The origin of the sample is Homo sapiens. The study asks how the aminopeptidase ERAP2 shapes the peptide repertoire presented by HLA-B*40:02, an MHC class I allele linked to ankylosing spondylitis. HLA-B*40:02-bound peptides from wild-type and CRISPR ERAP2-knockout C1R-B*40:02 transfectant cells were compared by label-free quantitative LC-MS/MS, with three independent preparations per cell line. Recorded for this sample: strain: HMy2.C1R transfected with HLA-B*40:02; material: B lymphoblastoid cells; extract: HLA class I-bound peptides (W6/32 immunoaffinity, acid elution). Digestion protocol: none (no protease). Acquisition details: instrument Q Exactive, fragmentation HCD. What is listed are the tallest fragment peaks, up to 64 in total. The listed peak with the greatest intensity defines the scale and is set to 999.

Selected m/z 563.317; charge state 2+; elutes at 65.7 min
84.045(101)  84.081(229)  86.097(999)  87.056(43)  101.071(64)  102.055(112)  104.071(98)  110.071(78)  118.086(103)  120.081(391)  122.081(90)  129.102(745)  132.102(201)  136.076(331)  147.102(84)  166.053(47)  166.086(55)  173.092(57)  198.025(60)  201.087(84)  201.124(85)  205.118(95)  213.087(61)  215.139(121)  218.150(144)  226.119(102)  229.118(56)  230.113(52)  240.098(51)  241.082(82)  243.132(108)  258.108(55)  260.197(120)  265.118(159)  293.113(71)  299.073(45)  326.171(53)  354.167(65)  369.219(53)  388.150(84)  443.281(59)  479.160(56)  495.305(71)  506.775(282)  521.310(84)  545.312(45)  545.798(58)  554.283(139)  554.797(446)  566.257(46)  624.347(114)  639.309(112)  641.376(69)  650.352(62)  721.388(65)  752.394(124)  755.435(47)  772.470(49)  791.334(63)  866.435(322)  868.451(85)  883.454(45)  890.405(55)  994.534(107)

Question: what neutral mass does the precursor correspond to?
1124.619 Da, which is the difference m/z − 1.00728 multiplied by 2.

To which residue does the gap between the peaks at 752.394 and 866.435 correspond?
The spacing of 114.041 matches asparagine (N), whose residue mass is 114.043.

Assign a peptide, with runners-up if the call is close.
(pyro)-QEIERLNKL
Confidence: 99%

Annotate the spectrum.
132.102 [y1], 260.197 [y2], 772.470 [y6], 443.281 [y7^2+], 241.082 [b2], 354.167 [b3], 639.309 [b5], 752.394 [b6], 866.435 [b7], 994.534 [b8], 755.435 [y6-NH3], 84.045 [a1], 213.087 [a2], 326.171 [a3], 84.081 [K-NH3 immonium], 86.097 [L/I immonium], 87.056 [N immonium], 101.071 [Q immonium], 102.055 [E immonium]

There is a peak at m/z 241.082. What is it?
m/z 241.082 = b2; the first 2 residues (QE), charge 1+.

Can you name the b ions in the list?
b2, b3, b5, b6, b7 and b8.

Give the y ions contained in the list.
y1, y2, y6 and y7.